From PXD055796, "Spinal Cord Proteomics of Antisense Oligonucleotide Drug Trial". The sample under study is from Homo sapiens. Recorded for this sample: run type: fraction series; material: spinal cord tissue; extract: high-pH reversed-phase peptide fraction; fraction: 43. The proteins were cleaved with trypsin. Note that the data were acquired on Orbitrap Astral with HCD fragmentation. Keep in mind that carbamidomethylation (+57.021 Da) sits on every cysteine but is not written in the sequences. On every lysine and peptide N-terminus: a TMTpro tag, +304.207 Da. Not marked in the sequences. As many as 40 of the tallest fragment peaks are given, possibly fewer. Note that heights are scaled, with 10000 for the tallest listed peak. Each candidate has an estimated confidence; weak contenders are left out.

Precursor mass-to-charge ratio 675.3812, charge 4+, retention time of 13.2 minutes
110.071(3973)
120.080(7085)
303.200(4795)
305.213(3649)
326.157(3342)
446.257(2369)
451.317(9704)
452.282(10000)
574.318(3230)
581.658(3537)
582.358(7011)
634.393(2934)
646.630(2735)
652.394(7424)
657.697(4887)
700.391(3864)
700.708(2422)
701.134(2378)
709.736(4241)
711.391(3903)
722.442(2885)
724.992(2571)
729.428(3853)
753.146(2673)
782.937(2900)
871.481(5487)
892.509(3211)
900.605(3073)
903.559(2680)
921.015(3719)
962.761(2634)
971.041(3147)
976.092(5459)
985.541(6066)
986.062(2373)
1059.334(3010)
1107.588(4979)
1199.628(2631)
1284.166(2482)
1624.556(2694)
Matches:
1) FISPFGHGLRPLDVEFMK	90%
Chemical formula: C115[13C]14H198N26[15N]4O30S | Theoretical neutral mass: 2697.4962 Da | Precursor error: -0.2 ppm | Matched intensity: 51% | Bond coverage: 8 of 17 | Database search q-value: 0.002 | From protein: Septin-4 (SEPTIN4, O43236) | Position in protein: 259-276 | Specificity: one end was not made by the enzyme
Fragment ions:
ion	m/z
H immonium	110.07
F immonium	120.08
tag ion	305.21
y1	451.32
b1	452.28
b8^2	574.32
y2	582.36
b3-H2O	634.39
b3	652.39
b10-NH3^2	700.39
y9-NH3^2	711.39
y3	729.43
b13^2	871.48
b14^2	921.02
b15^2	985.54